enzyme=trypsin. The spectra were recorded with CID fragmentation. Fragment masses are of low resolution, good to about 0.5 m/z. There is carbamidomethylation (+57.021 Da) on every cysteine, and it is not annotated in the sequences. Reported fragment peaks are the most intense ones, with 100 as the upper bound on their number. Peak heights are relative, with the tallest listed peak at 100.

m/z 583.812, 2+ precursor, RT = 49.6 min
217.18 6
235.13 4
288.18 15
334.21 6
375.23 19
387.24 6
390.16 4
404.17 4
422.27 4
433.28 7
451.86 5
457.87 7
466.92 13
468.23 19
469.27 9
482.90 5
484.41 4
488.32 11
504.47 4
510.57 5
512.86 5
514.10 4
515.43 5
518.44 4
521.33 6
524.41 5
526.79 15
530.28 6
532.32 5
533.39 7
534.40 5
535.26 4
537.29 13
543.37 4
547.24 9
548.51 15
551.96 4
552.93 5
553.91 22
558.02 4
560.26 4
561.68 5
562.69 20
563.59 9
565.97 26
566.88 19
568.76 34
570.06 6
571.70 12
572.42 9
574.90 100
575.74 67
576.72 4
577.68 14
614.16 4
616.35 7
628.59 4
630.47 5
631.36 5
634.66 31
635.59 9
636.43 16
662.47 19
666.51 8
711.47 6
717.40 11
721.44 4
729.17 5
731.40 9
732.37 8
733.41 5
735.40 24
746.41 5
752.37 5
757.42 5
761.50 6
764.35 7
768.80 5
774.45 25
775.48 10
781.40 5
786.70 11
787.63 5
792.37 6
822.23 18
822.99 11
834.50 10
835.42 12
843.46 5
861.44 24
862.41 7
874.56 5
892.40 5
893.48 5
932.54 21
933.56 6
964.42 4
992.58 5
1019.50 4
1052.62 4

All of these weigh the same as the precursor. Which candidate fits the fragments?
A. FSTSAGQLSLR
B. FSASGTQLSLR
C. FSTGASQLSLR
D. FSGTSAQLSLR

The answer is B. The b and y ions that match come to 11 for A, 15 for B, 13 for C and 13 for D.

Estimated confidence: 0.99
Explained peaks: 574.90 parent-18^2+ | 774.45 y7 | 861.44 y8 or b9-18 | 932.54 y9 | 375.23 y3 | 288.18 y2 | 466.92 y9^2+ | 488.32 y4 | 717.40 y6 | 775.48 y7 iso1 | 764.35 a8 | 616.35 y5 | 933.56 y9 iso1 | 792.37 b8 | 217.18 b2-18 | 992.58 b10 | 843.46 y8-18 | 757.42 y7-17 | 1019.50 y10 | 235.13 b2